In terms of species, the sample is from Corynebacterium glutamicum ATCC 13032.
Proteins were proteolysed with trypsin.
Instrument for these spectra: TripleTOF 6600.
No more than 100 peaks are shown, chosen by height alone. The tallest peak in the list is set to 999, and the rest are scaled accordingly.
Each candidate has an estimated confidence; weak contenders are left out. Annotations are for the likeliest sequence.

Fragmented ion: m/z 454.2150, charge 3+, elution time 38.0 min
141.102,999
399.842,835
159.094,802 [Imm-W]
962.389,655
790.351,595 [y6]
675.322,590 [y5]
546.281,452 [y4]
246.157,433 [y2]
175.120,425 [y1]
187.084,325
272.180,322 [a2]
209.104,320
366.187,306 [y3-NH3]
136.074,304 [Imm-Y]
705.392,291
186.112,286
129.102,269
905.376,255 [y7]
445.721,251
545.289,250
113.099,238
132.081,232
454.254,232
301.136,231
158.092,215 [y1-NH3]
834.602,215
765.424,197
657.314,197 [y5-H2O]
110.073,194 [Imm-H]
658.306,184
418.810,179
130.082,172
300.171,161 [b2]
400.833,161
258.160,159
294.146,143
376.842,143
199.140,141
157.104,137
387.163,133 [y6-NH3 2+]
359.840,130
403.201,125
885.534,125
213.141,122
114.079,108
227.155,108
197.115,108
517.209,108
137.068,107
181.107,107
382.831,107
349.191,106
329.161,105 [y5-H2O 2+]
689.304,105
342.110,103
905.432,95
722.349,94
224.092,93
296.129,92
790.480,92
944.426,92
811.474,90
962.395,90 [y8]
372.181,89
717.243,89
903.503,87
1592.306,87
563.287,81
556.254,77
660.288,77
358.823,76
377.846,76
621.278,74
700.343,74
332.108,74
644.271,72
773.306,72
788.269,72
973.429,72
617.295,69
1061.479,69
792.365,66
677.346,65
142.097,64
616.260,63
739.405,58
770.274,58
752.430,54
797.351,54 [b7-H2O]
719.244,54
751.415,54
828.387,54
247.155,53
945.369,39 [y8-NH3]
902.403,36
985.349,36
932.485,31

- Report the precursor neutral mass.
  1359.623 Da, obtained as 3 × (m/z − 1.00728).

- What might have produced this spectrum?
  LWVGDDEYHAR (99%)

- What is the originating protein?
  Thioredoxin reductase (Cgl3090, Q8NL59), residues 103 to 113.